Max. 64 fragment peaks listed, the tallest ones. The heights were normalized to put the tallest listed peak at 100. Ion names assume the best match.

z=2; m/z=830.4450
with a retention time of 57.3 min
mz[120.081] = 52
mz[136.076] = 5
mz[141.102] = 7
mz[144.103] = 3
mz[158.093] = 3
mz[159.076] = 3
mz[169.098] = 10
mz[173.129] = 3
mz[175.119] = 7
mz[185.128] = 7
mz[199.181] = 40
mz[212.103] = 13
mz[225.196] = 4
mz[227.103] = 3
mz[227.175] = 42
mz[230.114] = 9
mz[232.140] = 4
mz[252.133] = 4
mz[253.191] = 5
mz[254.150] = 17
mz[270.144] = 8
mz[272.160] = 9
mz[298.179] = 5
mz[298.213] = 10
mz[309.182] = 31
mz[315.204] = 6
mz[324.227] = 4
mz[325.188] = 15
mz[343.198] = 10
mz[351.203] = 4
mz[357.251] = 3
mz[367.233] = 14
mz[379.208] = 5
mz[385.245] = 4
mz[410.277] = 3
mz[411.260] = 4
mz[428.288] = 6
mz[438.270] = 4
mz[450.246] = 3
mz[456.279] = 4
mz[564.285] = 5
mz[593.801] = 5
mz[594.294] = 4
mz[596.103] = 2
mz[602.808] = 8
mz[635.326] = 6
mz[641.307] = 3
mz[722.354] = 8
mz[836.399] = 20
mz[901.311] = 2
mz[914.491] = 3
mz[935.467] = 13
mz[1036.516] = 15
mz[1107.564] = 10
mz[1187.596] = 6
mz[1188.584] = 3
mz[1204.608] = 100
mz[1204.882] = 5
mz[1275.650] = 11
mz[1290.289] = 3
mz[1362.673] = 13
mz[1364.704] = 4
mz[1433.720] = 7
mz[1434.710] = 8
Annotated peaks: {"175.12": "y1", "232.14": "y2", "379.21": "y3", "450.25": "y4", "564.29": "y5", "635.33": "y6", "722.35": "y7", "836.40": "y8", "935.47": "y9", "1036.52": "y10", "1107.56": "y11", "1204.61": "y12", "602.81": "y12(2+)", "1275.65": "y13", "1362.67": "y14", "1433.72": "y15", "227.18": "b2", "298.21": "b3", "385.25": "b4", "456.28": "b5", "158.09": "y1-17", "593.80": "y12-18(2+)", "594.29": "y12-17(2+)", "367.23": "b4-18", "438.27": "b5-18", "199.18": "a2", "357.25": "a4", "428.29": "a5", "141.10": "internal-AP-28", "159.08": "internal-AS", "169.10": "internal-AP", "185.13": "internal-LA", "212.10": "internal-ASA-18", "230.11": "internal-ASA", "252.13": "internal-PAT-18", "254.15": "internal-LAS-18", "270.14": "internal-PAT", "272.16": "internal-LAS", "343.20": "internal-LASA", "120.08": "immonium F"}
Interpretation: LLASAPATVNSANAFGR, probability 0.99
Mods: none
Elemental formula: C72H118N22O23
Matched intensity: 79%
Bond coverage: 15 of 16
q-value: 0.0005
Organism: Salpingoeca rosetta
Precursor neutral mass: 1658.875 Da

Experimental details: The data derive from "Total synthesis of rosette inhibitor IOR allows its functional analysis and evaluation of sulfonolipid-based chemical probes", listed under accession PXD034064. Digestion protease: trypsin.